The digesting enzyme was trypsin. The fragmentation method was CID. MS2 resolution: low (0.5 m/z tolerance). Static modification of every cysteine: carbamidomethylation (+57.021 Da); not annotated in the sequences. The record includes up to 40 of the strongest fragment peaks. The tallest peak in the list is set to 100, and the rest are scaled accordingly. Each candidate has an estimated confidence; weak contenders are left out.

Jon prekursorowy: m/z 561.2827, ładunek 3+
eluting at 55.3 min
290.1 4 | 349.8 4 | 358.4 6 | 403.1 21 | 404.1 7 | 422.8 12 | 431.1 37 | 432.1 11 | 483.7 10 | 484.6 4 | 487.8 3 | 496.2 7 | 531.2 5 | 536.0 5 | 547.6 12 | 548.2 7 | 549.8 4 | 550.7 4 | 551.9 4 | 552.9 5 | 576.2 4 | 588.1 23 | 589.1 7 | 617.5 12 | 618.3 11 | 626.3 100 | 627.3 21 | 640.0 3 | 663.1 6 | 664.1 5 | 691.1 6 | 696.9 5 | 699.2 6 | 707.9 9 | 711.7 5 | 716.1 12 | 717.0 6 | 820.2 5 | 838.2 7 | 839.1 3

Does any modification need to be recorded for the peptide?
No, none to report.

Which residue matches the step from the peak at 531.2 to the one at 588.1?
The distance between the peaks is 56.9, which fits the residue mass of glycine (G), 57.0.

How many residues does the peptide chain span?
It has 14 residues.

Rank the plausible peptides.
* GPIYPYFQQGQLDR (firm)

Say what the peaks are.
290.1 → y2+
403.1 → y3+
404.1 → y3+ 13C
422.8 → y7++
431.1 → b4+
432.1 → b4+ 13C
483.7 → b8++
496.2 → y8++
531.2 → y4+
547.6 → b9++
576.2 → b10++
588.1 → y5+
589.1 → y5+ 13C
626.3 → y10++
663.1 → a6+
691.1 → b6+
707.9 → y11++
716.1 → y6+
717.0 → y6+ 13C
838.2 → b7+
839.1 → b7+ 13C

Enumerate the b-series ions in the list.
b4, b6, b7, b8, b9 and b10.